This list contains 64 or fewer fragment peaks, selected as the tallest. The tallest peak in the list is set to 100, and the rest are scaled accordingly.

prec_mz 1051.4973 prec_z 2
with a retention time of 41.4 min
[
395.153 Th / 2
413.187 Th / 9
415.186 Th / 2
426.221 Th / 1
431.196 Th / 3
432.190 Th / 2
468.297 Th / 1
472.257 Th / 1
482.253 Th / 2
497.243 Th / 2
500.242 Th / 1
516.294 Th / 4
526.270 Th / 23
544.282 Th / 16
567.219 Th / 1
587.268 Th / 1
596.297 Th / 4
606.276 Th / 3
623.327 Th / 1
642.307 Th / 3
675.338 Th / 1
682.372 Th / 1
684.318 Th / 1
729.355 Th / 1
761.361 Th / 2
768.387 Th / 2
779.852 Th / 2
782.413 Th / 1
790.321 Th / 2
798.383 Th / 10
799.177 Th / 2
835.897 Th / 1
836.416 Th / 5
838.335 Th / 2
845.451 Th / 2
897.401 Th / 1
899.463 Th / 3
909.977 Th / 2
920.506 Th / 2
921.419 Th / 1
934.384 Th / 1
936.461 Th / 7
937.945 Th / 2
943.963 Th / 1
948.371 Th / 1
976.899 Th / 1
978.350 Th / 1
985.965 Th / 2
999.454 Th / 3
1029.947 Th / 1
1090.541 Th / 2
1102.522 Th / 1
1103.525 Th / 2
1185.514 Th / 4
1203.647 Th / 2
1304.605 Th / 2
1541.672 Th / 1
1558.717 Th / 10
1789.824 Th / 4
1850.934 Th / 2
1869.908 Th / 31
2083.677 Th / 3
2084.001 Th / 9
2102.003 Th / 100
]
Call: MTPTIPLYDASNPGGYGYGK, 0.90
Elemental formula: C95H140N22O30S
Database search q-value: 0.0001
Source protein: SusC-like TonB-dependent receptor (Fjoh_2020, A5FIC3)
Residues: 376-395
Taxon: Flavobacterium johnsoniae
Residues the ladder does not order: P3-T4, P6-Y8, D9-A10, S11-N12, P13-K20
Explained peaks:
413.19  b4-H2O
431.20  b4
432.19  int. PGGYG
526.27  b5-H2O
544.28  b5
623.33  b6-H2O
779.85  y15++
798.38  y8
836.42  y16++
899.46  b8-H2O
985.97  y19++
999.45  y10
1103.53  b10
1185.51  y12
1304.61  b12
1541.67  y15-NH3
1558.72  y15
1869.91  y18
2102.00  parent

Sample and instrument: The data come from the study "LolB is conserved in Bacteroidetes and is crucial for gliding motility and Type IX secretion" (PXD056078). The sample was taken from Flavobacterium johnsoniae. Proteins were cut into peptides with trypsin. Measured on timsTOF Pro.